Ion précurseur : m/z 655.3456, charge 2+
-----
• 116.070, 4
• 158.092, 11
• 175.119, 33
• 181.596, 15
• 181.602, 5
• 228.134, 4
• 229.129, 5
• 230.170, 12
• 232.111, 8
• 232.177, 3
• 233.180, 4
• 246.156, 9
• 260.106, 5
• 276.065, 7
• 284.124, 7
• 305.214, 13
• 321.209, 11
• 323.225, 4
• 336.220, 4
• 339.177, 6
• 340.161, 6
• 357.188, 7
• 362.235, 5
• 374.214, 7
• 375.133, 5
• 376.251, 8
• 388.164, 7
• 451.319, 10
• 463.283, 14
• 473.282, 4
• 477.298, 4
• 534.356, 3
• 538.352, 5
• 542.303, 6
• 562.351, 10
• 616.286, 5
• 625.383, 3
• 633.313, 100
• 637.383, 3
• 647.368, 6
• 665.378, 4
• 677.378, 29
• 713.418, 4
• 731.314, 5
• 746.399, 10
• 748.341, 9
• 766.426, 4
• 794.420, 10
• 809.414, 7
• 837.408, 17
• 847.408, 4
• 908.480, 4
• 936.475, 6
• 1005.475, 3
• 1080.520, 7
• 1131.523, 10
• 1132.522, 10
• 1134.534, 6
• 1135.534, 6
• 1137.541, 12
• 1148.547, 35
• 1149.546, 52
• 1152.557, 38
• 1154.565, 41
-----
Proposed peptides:
1) (tmtpro)-GTVDC(cam)VQAR | high
Mass error: -1.1 ppm
Bond coverage: 8 of 8
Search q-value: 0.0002
Source protein: Programmed cell death protein 4 (Pdcd4, Q61823)
Protein's organism: Mus musculus
Order not shown by the fragments: none
Fragment matches: 633.313 y5, 175.119 y1, 677.378 b4, 837.408 b5, 463.283 b2, 305.214 intact tag, 158.092 y1-NH3, 562.351 b3, 748.341 y6, 246.156 y2, 357.188 y3-NH3, 388.164 int(C(cam)VQ), 374.214 y3, 809.414 a5, 936.475 b6, 375.133 int(VDC(cam)), 362.235 b1, 616.286 y5-NH3, 229.129 y2-NH3, 731.314 y6-NH3, 473.282 y4, 908.480 a6, 847.408 y7, 534.356 a3

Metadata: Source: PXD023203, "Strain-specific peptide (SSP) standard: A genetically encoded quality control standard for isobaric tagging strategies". The biological material was derived from Mus musculus. The sample: material: liver; mixed channels: liver from 8 mouse strains (129S1/SvImJ, A/J, C57BL/6J, CAST/EiJ, NOD/ShiLtJ, NZO/HlLtJ, PWK/PhJ, WSB/EiJ). Protease: trypsin. Spectra were recorded on Orbitrap Eclipse using HCD fragmentation.